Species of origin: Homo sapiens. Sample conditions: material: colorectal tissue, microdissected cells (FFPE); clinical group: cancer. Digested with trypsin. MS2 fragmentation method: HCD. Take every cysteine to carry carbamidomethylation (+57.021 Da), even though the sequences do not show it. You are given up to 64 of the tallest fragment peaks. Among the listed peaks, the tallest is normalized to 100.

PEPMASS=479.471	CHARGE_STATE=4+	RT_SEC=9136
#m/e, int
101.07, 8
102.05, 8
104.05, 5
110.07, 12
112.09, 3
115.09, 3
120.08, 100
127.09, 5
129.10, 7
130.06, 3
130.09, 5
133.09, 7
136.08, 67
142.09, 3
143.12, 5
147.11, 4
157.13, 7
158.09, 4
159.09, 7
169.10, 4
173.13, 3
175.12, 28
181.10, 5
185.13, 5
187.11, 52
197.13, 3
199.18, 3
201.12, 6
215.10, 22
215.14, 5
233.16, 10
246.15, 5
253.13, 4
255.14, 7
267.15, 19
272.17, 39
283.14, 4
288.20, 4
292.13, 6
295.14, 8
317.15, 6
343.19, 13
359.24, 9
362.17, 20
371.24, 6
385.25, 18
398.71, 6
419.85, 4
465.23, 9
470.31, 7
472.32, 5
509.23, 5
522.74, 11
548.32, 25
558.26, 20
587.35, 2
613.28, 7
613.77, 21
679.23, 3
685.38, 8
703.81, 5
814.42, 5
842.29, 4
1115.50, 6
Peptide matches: {"DVFFYQADDEHYIPR": 0.99}
Formula: C89H119N21O27 | Intensity explained: 77% | Backbone bonds with an ion: 12 of 14 | Precursor neutral mass: 1913.855 Da | Residues the ladder does not order: D1-V2, Y5-Q6
Fragment annotation:
175.12 y1
272.17 y2
385.25 y3
548.32 y4
685.38 y5
343.19 y5²⁺
814.42 y6
465.23 y7²⁺
522.74 y8²⁺
1115.50 y9
558.26 y9²⁺
703.81 y11²⁺
215.10 b2
362.17 b3
509.23 b4
158.09 y1-NH3
255.14 y2-NH3
398.71 y6-H2O²⁺
613.28 y10-H2O²⁺
613.77 y10-NH3²⁺
187.11 a2
267.15 int(FF-CO)
292.13 int(YQ)
295.14 int(FF)
101.07 imm. Q
102.05 imm. E
110.07 imm. H
112.09 imm. R-NH3
120.08 imm. F
136.08 imm. Y